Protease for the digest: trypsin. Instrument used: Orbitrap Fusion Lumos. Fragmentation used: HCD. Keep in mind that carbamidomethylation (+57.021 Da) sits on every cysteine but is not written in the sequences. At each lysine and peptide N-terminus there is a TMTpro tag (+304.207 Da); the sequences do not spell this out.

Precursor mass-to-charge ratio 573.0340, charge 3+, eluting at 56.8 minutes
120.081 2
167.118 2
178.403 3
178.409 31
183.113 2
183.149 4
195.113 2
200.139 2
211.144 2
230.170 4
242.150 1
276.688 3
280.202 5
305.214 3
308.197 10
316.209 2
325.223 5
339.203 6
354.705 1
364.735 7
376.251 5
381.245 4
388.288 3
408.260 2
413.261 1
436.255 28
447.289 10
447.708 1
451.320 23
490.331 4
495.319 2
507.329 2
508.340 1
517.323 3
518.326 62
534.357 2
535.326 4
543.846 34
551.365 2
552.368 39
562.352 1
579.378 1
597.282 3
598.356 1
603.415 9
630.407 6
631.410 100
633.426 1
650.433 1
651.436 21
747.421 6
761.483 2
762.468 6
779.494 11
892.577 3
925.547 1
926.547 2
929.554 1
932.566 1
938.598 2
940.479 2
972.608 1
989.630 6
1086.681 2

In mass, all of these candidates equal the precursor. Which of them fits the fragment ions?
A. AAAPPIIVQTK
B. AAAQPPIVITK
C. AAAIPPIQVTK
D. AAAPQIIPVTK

C

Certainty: very high, 99%
Fragment matches: 167.118 internal PP-CO, 183.149 internal IP-CO, 195.113 internal PP, 211.144 internal IP, 242.150 internal IQ, 276.688 y2(2+), 305.214 intact tag, 308.197 internal IPP, 339.203 internal PIQ, 376.251 b1, 381.245 y4-H2O(2+), 436.255 internal PPIQ, 447.289 b2, 451.320 y1, 490.331 a3, 495.319 y6(2+), 518.326 b3, 534.357 y2-H2O, 535.326 internal PPIQV, 543.846 y7(2+), 552.368 y2, 603.415 a4, 631.410 b4, 633.426 y3-H2O, 651.436 y3, 761.483 y4-H2O, 762.468 y4-NH3, 779.494 y4, 892.577 y5, 938.598 b7, 972.608 y6-NH3, 989.630 y6, 1086.681 y7